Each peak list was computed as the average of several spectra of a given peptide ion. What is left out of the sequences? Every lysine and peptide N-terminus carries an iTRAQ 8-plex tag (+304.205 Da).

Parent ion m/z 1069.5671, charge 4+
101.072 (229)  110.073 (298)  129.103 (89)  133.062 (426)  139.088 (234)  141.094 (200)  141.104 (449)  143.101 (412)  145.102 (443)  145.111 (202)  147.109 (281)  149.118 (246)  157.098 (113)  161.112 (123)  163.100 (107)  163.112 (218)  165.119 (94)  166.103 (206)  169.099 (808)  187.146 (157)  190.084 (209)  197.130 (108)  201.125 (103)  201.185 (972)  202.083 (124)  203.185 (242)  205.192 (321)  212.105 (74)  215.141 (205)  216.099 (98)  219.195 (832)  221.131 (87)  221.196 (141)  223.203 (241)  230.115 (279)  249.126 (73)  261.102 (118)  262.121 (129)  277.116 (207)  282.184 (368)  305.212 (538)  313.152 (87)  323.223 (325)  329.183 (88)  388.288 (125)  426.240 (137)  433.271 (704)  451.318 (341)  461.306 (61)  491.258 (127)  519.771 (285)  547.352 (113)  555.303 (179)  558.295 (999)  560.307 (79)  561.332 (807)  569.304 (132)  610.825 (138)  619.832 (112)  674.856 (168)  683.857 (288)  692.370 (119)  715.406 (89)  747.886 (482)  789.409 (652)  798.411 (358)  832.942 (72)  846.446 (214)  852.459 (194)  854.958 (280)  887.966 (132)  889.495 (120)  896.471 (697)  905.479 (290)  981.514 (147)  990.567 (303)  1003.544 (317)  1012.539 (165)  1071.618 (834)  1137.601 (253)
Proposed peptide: QQPGHEGVTQQTLTLTFNSSGVLTNIDNKPALSGN, high, 99%
Molecular formula: C170[13C]14H300N52[15N]2O62 | Explained intensity: 62% | Backbone bonds with an ion: 18 of 34 | Protein match: Outer membrane protein assembly factor BamE (bamE, P0A937) | Location: 79-113 | Species: Escherichia coli
Assignments: 133.062 -> y1 | 190.084 -> y2 | 277.116 -> y3 | 558.295 -> y6 | 433.271 -> b1 | 561.332 -> b2 | 715.406 -> b4 | 852.459 -> b5 | 981.514 -> b6 | 491.258 -> b6++ | 519.771 -> b7++ | 1137.601 -> b8 | 569.304 -> b8++ | 619.832 -> b9++ | 683.857 -> b10++ | 747.886 -> b11++ | 798.411 -> b12++ | 854.958 -> b13++ | 905.479 -> b14++ | 1012.539 -> b16++ | 560.307 -> b8-H2O++ | 610.825 -> b9-H2O++ | 674.856 -> b10-H2O++ | 789.409 -> b12-H2O++ | 846.446 -> b13-NH3++ | 896.471 -> b14-H2O++ | 1003.544 -> b16-H2O++ | 129.103 -> internal GV-CO | 141.104 -> internal PA-CO | 157.098 -> internal GV | 169.099 -> internal PA | 187.146 -> internal TL-CO | 197.130 -> internal TL-H2O | 201.125 -> internal VT | 202.083 -> internal NS | 212.105 -> internal TQ-H2O | 215.141 -> internal TL | 216.099 -> internal TN | 221.131 -> internal TF-CO | 230.115 -> internal TQ | 249.126 -> internal TF | 262.121 -> internal FN | 282.184 -> internal PAL | 329.183 -> internal VTQ | 426.240 -> internal PALSG | 547.352 -> internal NK | 101.072 -> imm. Q | 110.073 -> imm. H | 305.212 -> whole tag

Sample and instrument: Material from Escherichia coli was analysed. Fragmentation: HCD.